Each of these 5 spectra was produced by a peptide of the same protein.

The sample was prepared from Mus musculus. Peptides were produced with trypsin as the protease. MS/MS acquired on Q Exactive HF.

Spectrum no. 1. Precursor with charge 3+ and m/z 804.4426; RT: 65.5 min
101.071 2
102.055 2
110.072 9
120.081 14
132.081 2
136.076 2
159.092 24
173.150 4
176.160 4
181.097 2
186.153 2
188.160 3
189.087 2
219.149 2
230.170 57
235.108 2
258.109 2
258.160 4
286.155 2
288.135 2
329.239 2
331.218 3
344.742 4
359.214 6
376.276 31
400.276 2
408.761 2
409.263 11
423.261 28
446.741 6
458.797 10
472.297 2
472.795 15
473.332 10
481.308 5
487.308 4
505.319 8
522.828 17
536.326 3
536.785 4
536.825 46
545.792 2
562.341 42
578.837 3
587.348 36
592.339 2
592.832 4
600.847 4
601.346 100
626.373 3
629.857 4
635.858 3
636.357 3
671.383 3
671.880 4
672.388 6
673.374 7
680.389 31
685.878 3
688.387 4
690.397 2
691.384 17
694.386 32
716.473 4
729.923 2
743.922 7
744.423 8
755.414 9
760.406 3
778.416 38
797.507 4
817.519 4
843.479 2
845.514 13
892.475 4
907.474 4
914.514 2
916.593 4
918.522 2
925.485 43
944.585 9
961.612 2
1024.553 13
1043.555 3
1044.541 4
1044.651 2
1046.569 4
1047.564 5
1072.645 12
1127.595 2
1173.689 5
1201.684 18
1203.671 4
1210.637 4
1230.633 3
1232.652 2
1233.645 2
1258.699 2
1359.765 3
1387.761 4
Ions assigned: 376.276 [y1], 505.319 [y2], 562.341 [y3], 691.384 [y4], 778.416 [y5], 925.485 [y6], 1024.553 [y7], 1210.637 [y8], 359.214 [b1], 716.473 [b2], 845.514 [b3], 423.261 [b3²⁺], 944.585 [b4], 472.795 [b4²⁺], 1072.645 [b5], 536.825 [b5²⁺], 1201.684 [b6], 601.346 [b6²⁺], 1387.761 [b7], 694.386 [b7²⁺], 743.922 [b8²⁺], 487.308 [y2-H2O], 673.374 [y4-H2O], 760.406 [y5-H2O], 907.474 [y6-H2O], 592.339 [b6-H2O²⁺], 592.832 [b6-NH3²⁺], 685.878 [b7-NH3²⁺], 331.218 [a1], 817.519 [a3], 916.593 [a4], 1044.651 [a5], 1173.689 [a6], 1359.765 [a7], 235.108 [internal-FS], 258.109 [internal-QE], 258.160 [internal-WV-CO], 286.155 [internal-WV], 101.071 [imm(Q)], 102.055 [imm(E)], 120.081 [imm(F)], 159.092 [imm(W)], 230.170 [intact tag], 744.423 [b8²⁺ isotope]
Proposed sequence: (+229.16)-EK(+229.16)EVQEWVFSEGEK(+229.16)
Probability correct: 99%
Runners-up: -
Looks chimeric with: (+229.16)-VAPEEHPVLLTEAPLNPK(+229.16) (3+, m/z 804.80): 400.276 [b2], 473.332 [y2], 626.373 [b4], 755.414 [b5], 797.507 [y5], 892.475 [b6]

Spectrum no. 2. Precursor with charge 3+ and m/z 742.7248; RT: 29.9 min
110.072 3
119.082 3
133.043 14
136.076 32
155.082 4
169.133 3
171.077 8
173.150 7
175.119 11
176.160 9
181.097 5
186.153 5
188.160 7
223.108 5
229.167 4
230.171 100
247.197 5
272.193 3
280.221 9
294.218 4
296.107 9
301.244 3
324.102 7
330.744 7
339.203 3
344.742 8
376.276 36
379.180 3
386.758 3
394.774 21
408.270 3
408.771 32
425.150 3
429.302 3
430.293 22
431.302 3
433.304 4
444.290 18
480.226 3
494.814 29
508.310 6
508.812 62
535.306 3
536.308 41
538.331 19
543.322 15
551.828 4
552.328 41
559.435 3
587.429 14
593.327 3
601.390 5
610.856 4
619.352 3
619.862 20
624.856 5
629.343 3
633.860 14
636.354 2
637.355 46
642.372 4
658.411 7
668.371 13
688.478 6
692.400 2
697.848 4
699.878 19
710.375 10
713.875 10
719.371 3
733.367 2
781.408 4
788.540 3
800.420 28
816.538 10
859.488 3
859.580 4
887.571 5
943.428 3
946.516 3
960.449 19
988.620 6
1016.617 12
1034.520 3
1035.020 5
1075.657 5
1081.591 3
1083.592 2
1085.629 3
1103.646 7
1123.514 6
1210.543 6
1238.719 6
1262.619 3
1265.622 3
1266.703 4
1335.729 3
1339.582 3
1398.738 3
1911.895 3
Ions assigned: 376.276 [y1], 536.308 [y2], 637.355 [y3], 800.420 [y4], 960.449 [y5], 1123.514 [y6], 1210.543 [y7], 1339.582 [y8], 587.429 [b1], 294.218 [b1²⁺], 688.478 [b2], 344.742 [b2²⁺], 816.538 [b3], 408.771 [b3²⁺], 887.571 [b4], 444.290 [b4²⁺], 1016.617 [b5], 508.812 [b5²⁺], 1103.646 [b6], 552.328 [b6²⁺], 1266.703 [b7], 633.860 [b7²⁺], 713.875 [b8²⁺], 943.428 [y5-NH3], 1085.629 [b6-H2O], 543.322 [b6-H2O²⁺], 624.856 [b7-H2O²⁺], 559.435 [a1], 788.540 [a3], 859.580 [a4], 988.620 [a5], 1075.657 [a6], 1238.719 [a7], 296.107 [internal-YC(+57.02)-CO], 324.102 [internal-YC(+57.02)], 425.150 [internal-C(+57.02)YT], 133.043 [imm(C(cam))], 136.076 [imm(Y)], 230.171 [intact tag]
Proposed sequence: (+229.16)-K(+229.16)TQAESYC(+57.02)YTC(+57.02)K(+229.16)
Probability correct: 99%
Runners-up: -

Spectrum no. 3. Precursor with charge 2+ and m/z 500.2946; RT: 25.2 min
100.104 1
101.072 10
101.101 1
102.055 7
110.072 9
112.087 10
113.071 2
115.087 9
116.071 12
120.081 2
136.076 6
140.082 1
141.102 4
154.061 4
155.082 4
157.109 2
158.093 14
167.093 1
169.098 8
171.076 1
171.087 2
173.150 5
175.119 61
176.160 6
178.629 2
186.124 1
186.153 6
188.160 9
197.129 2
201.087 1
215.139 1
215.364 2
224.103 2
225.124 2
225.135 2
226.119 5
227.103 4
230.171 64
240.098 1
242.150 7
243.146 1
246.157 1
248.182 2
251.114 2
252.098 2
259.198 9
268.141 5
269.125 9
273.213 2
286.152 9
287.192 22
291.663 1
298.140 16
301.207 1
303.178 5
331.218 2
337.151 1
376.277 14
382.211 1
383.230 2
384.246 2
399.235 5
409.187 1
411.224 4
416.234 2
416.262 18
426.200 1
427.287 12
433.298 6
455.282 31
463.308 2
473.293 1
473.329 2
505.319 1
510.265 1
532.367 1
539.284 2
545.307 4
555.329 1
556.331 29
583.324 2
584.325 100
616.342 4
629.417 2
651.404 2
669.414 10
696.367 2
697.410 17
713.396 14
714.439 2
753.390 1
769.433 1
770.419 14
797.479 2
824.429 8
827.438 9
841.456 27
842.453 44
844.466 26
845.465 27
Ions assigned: 175.119 [y1], 303.178 [y2], 416.262 [y3], 545.307 [y4], 616.342 [y5], 713.396 [y6], 287.192 [b1], 384.246 [b2], 455.282 [b3], 584.325 [b4], 697.410 [b5], 157.109 [y1-H2O], 158.093 [y1-NH3], 286.152 [y2-NH3], 399.235 [y3-NH3], 696.367 [y6-NH3], 259.198 [a1], 427.287 [a3], 556.331 [a4], 669.414 [a5], 298.140 [internal-PAE], 411.224 [internal-PAEL], 539.284 [internal-PAELQ], 101.072 [imm(Q)], 102.055 [imm(E)], 112.087 [imm(R-NH3)], 230.171 [intact tag]
Proposed sequence: (+229.16)-GPAELQR
Probability correct: 99%
Runners-up: -

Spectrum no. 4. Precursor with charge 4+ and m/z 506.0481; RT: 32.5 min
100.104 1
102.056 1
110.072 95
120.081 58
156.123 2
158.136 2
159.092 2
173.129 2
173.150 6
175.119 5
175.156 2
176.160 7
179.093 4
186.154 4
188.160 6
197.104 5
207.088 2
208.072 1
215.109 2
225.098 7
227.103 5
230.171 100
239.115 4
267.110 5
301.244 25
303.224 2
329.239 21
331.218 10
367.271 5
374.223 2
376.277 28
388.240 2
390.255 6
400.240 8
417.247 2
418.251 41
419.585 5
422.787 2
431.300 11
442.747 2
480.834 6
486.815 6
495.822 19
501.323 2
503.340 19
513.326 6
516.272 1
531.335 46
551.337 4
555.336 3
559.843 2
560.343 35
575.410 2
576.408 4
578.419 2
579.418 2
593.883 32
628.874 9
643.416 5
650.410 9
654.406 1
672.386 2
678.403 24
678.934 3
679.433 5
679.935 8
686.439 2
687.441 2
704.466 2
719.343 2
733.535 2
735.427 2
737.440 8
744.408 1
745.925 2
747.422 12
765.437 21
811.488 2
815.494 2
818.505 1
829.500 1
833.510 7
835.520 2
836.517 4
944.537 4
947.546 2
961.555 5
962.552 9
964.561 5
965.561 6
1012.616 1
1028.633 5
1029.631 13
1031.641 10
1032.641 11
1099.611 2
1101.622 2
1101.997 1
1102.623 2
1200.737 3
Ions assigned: 376.277 [y1], 733.535 [y2], 367.271 [y2²⁺], 431.300 [y3²⁺], 495.822 [y4²⁺], 560.343 [y5²⁺], 628.874 [y6²⁺], 419.585 [y6³⁺], 672.386 [y7²⁺], 745.925 [y8²⁺], 331.218 [b1], 418.251 [b2], 531.335 [b3], 678.403 [b4], 765.437 [b5], 516.272 [b7²⁺], 422.787 [y3-NH3²⁺], 486.815 [y4-H2O²⁺], 551.337 [y5-H2O²⁺], 400.240 [b2-H2O], 513.326 [b3-H2O], 747.422 [b5-H2O], 442.747 [b6-H2O²⁺], 303.224 [a1], 390.255 [a2], 503.340 [a3], 650.410 [a4], 737.440 [a5], 197.104 [internal-SH-CO], 207.088 [internal-SH-H2O], 225.098 [internal-SH], 239.115 [internal-HE-CO], 267.110 [internal-HE], 744.408 [internal-EEQK(+229.16)], 102.056 [imm(E)], 110.072 [imm(H)], 120.081 [imm(F)], 230.171 [intact tag]
Proposed sequence: (+229.16)-TSLFSHEEQK(+229.16)K(+229.16)
Probability correct: 99%
Runners-up: -

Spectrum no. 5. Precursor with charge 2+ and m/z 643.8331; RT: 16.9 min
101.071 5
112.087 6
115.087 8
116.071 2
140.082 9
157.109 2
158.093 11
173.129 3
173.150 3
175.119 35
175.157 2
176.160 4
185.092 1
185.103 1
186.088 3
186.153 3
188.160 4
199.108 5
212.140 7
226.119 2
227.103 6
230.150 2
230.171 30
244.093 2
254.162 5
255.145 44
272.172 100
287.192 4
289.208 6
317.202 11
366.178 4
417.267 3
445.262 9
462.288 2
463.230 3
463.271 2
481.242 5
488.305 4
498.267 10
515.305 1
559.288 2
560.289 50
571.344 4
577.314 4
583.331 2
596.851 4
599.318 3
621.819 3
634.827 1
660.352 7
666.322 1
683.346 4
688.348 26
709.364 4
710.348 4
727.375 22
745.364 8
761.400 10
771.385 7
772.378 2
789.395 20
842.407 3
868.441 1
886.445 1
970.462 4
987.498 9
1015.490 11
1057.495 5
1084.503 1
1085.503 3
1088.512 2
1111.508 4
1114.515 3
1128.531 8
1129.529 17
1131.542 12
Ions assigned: 175.119 [y1], 272.172 [y2], 498.267 [y4], 599.318 [y5], 727.375 [y6], 842.407 [y7], 970.462 [y8], 317.202 [b1], 445.262 [b2], 560.289 [b3], 688.348 [b4], 789.395 [b5], 886.445 [b6], 1015.490 [b7], 157.109 [y1-H2O], 158.093 [y1-NH3], 254.162 [y2-H2O], 255.145 [y2-NH3], 481.242 [y4-NH3], 709.364 [y6-H2O], 710.348 [y6-NH3], 771.385 [b5-H2O], 868.441 [b6-H2O], 289.208 [a1], 417.267 [a2], 660.352 [a4], 761.400 [a5], 987.498 [a7], 634.827 [prec-H2O²⁺], 199.108 [internal-TP], 227.103 [internal-PE], 244.093 [internal-QD], 101.071 [imm(Q)], 112.087 [imm(R-NH3)], 230.171 [intact tag]
Proposed sequence: (+229.16)-SQDQTPEPR
Probability correct: 99%
Runners-up: -

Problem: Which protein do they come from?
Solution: Cardiomyopathy-associated protein 5 (Cmya5, Q70KF4).